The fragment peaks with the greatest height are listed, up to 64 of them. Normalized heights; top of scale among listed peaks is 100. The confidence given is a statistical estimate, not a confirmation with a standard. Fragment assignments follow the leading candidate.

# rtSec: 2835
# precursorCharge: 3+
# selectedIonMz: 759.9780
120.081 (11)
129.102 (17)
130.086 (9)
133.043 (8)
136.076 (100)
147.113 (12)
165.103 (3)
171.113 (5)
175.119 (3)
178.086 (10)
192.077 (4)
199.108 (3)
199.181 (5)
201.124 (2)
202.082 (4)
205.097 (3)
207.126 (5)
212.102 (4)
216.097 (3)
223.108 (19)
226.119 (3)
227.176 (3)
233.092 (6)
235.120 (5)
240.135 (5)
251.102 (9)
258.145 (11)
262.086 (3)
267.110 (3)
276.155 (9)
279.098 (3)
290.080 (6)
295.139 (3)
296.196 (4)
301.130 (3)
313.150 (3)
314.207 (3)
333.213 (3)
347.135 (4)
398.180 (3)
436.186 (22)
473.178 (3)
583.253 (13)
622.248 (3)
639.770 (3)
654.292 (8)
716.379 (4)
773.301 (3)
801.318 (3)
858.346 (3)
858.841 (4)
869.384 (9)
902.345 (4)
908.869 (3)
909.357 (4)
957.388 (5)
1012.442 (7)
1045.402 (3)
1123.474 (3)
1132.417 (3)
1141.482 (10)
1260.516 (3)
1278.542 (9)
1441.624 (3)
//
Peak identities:
  120.081 immonium F
  129.102 y1-H2O
  130.086 y1-NH3
  133.043 immonium C(cam)
  136.076 immonium Y
  147.113 y1
  171.113 PT-CO internal
  199.108 PT internal
  202.082 SN internal
  212.102 NP internal
  216.097 TN internal
  223.108 a2
  233.092 b2-H2O
  251.102 b2
  258.145 y2-H2O
  262.086 C(cam)E-CO internal
  267.110 HE internal
  276.155 y2
  290.080 C(cam)E internal
  295.139 NPT-H2O internal
  301.130 YH internal
  313.150 NPT internal
  347.135 b3-H2O
  436.186 y3
  473.178 PTNC(cam) internal
  583.253 y4
  639.770 y10²⁺
  654.292 y5
  773.301 PTNC(cam)YH internal
  801.318 y12²⁺
  858.346 y13²⁺
  858.841 y13²⁺ iso1
  869.384 y7
  908.869 y14²⁺
  957.388 y15²⁺
  1012.442 y8
  1123.474 y9-H2O
  1141.482 y9
  1260.516 y10-H2O
  1278.542 y10
  1441.624 y11
Ranked matches:
  YSNPTNC(cam)YHEE(me)SQAFC(cam)EK (confidence 0.85)
Molecular formula: C96H136N26O35S2
Monoisotopic mass: 2276.9103 Da
Error: +0.8 ppm
Cleavages seen: 15 of 17
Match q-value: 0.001
Observed mass: 2276.912 Da

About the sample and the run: Proteins were cut into peptides with trypsin. Spectrometer: Q Exactive.